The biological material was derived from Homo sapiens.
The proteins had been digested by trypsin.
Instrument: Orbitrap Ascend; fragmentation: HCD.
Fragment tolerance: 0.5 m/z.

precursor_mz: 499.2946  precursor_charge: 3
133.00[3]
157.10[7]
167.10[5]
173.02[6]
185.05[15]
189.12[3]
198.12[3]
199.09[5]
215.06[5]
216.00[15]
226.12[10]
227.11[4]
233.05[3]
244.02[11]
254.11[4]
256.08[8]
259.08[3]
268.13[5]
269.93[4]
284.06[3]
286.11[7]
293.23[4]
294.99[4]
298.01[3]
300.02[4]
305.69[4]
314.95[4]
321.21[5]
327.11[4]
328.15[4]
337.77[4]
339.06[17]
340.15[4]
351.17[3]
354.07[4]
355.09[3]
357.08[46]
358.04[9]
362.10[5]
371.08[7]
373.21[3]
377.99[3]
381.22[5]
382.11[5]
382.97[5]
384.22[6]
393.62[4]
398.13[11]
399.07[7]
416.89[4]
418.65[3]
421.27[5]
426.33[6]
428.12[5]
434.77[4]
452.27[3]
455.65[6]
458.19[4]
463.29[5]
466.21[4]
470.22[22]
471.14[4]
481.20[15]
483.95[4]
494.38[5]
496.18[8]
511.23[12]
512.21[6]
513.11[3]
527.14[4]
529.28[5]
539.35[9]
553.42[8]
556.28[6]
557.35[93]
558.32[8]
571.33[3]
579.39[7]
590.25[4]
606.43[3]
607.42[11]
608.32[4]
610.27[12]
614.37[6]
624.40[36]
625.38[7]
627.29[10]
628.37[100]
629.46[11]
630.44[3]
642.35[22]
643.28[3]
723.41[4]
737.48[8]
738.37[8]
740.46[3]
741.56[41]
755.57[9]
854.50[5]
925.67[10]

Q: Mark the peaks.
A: 185.05 = y1 +R[Label:13C(6)15N(4)] | 256.08 = y2 +A | 557.35 = y5 +SLT | 628.37 = y6 +A | 741.56 = y7 +L | 854.50 = y8 +I | 925.67 = y9 +A | 463.29 = y9++ | 627.29 = y12++ +ILT | 244.02 = b2 +NE | 571.33 = b5 +ILT | 642.35 = b6 +A | 539.35 = y5-H2O | 610.27 = y6-H2O | 226.12 = b2-H2O | 216.00 = a2 | 357.08 = y3 or b3 | 470.22 = y4 or b4 | 558.32 = y5 iso1 | 629.46 = y6 iso1 | 643.28 = b6 iso1

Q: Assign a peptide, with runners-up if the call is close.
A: NEILTAILASLTAR[Label:13C(6)15N(4)], 99%

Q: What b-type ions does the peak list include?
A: b2, b5 and b6.

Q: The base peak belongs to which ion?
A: mz=628.37; ion=y6; description=the last 6 residues (ASLTAR), charge 1+